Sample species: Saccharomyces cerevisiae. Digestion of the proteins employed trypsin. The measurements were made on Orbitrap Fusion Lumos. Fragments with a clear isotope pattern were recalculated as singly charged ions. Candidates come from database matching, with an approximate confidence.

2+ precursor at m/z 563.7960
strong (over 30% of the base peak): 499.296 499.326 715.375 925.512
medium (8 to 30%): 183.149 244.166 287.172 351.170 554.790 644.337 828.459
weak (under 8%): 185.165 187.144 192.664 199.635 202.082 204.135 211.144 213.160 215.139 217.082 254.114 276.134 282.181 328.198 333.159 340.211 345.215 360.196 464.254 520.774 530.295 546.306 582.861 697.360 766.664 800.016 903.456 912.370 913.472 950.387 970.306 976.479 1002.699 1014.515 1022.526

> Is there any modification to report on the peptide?
The answer is no.

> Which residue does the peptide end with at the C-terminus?
The residue is lysine (K).

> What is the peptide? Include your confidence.
NSPIANAAGSPK
Confidence: confident

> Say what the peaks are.
y2 (244.166), y6 (530.295), y7 (644.337), y8 (715.375), y9 (828.459), y10 (925.512), b2 (202.082), y8-H2O (697.360), parent-H2O²⁺ (554.790), internal-PI-CO (183.149), internal-PI (211.144), internal-PIA (282.181)

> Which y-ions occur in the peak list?
y2, y6, y7, y8, y9 and y10.